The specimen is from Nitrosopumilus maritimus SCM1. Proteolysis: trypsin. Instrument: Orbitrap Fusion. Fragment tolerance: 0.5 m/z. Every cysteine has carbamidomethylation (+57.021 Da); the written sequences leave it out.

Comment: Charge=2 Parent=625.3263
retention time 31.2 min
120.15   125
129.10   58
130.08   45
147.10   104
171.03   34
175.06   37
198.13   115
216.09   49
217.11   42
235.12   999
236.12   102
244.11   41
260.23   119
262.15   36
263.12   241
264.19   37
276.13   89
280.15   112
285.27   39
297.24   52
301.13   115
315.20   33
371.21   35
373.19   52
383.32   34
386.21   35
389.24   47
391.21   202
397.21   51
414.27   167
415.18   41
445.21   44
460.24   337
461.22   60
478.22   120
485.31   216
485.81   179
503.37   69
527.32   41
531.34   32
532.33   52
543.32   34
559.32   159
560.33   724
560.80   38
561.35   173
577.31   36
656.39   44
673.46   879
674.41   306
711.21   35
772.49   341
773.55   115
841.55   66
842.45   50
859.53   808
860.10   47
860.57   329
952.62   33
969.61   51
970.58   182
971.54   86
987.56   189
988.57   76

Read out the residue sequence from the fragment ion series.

The neutral mass calculated from the precursor m/z 625.3263 and charge 2+ is 1248.638 Da.

Reading the y ions from the C-terminus, with water plus a proton (19.018) as the start:
y1 147.10: +128.08 = K/Q
y2 260.23: +113.13 = L/I
y3 389.24: +129.01 = E
y4 503.37: +114.13 = N
y5 560.33: +56.96 = G
y6 673.46: +113.13 = L/I
y7 772.49: +99.03 = V
y8 859.53: +87.04 = S
y9 987.56: +128.03 = K/Q
Remaining mass between the last y ion and MH+: 262.09 = tentatively D + F, or D + M(+15.99), or M + M, or V + Y, order unknown

b ladder, starting at 1.007 for a proton, read from the N-terminus:
b2 263.12: +262.11 = tentatively D + F, or D + M(+15.99), or M + M, or V + Y, order unknown
b3 391.21: +128.09 = K/Q
b4 478.22: +87.01 = S
b5 577.31: +99.09 = V

From these steps alone: <262.11>(K/Q)SVLGNEL(K/Q). L stands for leucine or isoleucine, which have the same mass.

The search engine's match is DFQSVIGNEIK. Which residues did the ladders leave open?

The gap of 262.11 is DF, calculated 262.095.
Total: 1248.635 Da calculated, 1248.638 Da from the precursor.

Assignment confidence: very high
Assigned peaks:
120.15,immonium F
129.10,y1-18
147.10,y1
235.12,a2
260.23,y2
263.12,b2
371.21,y3-18
373.19,b3-18
389.24,y3
391.21,b3
460.24,b4-18
478.22,b4
485.31,y4-18 or y9-18(2+)
503.37,y4
543.32,y5-17
559.32,b5-18
560.33,y5
577.31,b5
656.39,y6-17
673.46,y6
674.41,y6+i
772.49,y7
773.55,y7+i
841.55,y8-18
859.53,y8
969.61,y9-18
970.58,y9-17
971.54,y9-17+i
987.56,y9
988.57,y9+i